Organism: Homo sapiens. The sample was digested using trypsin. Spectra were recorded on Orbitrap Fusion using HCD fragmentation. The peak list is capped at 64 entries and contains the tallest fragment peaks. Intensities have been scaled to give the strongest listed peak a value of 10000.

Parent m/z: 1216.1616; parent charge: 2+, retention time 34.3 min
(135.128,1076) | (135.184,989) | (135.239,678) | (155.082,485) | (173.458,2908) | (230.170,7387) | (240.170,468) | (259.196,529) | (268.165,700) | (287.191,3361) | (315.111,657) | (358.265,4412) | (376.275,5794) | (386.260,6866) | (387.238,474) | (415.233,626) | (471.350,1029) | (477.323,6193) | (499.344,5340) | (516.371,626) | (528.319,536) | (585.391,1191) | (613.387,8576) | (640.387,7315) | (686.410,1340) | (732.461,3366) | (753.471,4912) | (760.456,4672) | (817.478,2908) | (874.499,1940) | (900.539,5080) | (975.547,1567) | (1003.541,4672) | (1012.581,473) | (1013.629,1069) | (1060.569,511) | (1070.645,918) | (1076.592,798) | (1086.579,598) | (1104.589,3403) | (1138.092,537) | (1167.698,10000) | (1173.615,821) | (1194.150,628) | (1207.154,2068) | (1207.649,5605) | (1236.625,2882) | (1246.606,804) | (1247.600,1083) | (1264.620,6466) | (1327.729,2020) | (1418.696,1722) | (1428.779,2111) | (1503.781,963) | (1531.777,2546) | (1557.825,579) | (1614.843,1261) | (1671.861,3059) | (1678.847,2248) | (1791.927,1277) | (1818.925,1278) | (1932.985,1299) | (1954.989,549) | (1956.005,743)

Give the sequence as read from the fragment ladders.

Precursor m/z = 1216.1616, charge = 2+, neutral mass = 2430.309 Da.

The y ladder begins at 19.018 (water plus a proton) and is read from the C-terminus:
y1 376.275: +357.257 = K(+229.16)
y2 477.323: +101.048 = T
y3 640.387: +163.064 = Y
y4 753.471: +113.084 = L/I
y5 900.539: +147.068 = F
y6 1013.629: +113.090 = L/I
y7 1070.645: +57.016 = G
y8 1167.698: +97.053 = P
y9 1327.729: +160.031 = C(+57.02)
y10 1428.779: +101.050 = T
y11 1557.825: +129.046 = E
y12 1614.843: +57.018 = G
y13 1671.861: +57.018 = G
y14 1818.925: +147.064 = F
y15 1932.985: +114.060 = N
Between the last y ion and the whole peptide (MH+): 498.33 = tentatively L/I + R, after taking off the terminal +229.16, order unknown

The b series is read from the N-terminus and starts from a proton (1.007):
b1 287.191: +286.184 = G with the terminal +229.16
b2 386.260: +99.069 = V
b3 499.344: +113.084 = L/I
b4 613.387: +114.043 = N
b5 760.456: +147.069 = F
b6 817.478: +57.022 = G
b7 874.499: +57.021 = G
b8 1003.541: +129.042 = E
b9 1104.589: +101.048 = T
b10 1264.620: +160.031 = C(+57.02)
b12 1418.696: +154.076 = tentatively G + P, order unknown
b13 1531.777: +113.081 = L/I
b14 1678.847: +147.070 = F
b15 1791.927: +113.080 = L/I
b16 1954.989: +163.062 = Y
From the final b ion to the full peptide (MH+, water subtracted): 458.32 = tentatively K(+229.16) + T, order unknown

The matching peptide is (tmt)-GVLNFGGETC(cam)PGLFLYTK(tmt); 2430.302 Da is its calculated mass. Caveat: nothing in these steps tells L from I.

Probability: 0.99
Assignments:
- int. PG, 155.082
- intact tag, 230.170
- a1, 259.196
- int. PGL, 268.165
- b1, 287.191
- int. C(cam)PG, 315.111
- a2, 358.265
- y1, 376.275
- b2, 386.260
- int. PGLF, 415.233
- a3, 471.350
- y2, 477.323
- b3, 499.344
- int. PGLFL, 528.319
- a4, 585.391
- b4, 613.387
- y3, 640.387
- a5, 732.461
- y4, 753.471
- b5, 760.456
- b6, 817.478
- b7, 874.499
- y5, 900.539
- a8, 975.547
- b8, 1003.541
- y6, 1013.629
- y7, 1070.645
- a9, 1076.592
- b9-H2O, 1086.579
- b9, 1104.589
- y8, 1167.698
- prec-H2O^2+, 1207.154
- prec-NH3^2+, 1207.649
- a10, 1236.625
- b10-H2O, 1246.606
- b10-NH3, 1247.600
- b10, 1264.620
- y9, 1327.729
- b12, 1418.696
- y10, 1428.779
- a13, 1503.781
- b13, 1531.777
- y11, 1557.825
- y12, 1614.843
- y13, 1671.861
- b14, 1678.847
- b15, 1791.927
- y14, 1818.925
- y15, 1932.985
- b16, 1954.989
- b16 isotope, 1956.005